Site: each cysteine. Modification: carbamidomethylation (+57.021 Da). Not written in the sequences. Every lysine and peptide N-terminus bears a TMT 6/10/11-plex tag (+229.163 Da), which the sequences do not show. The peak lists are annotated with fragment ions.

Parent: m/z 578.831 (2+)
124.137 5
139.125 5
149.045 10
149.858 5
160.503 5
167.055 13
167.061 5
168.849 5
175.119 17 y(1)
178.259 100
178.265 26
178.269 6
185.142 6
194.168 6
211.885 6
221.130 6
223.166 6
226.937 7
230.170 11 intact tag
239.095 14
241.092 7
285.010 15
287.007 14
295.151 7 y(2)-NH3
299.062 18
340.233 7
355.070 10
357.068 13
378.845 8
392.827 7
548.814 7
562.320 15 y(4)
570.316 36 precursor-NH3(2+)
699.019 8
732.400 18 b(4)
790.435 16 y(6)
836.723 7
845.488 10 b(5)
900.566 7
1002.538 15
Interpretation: HVEHLHR, probability 95%
Modifications: only the fixed ones
Monoisotopic mass: 1155.6464 Da
Matched intensity: 25%
Bonds covered: 5 of 6
From protein: Cullin-2 (Cul2, G3HT32)
Residues the ladder does not order: V2-E3

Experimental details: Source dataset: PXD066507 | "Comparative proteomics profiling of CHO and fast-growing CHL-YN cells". Sample source (organism): Cricetulus griseus. Conditions of this sample: tmt channels: CHO-K1-IgG cells, CHL-YN-IgG cells, lung tissue (triplicates); fraction: 23. The digest was prepared with trypsin. The spectra come from Orbitrap Fusion Lumos, and fragmentation was by HCD.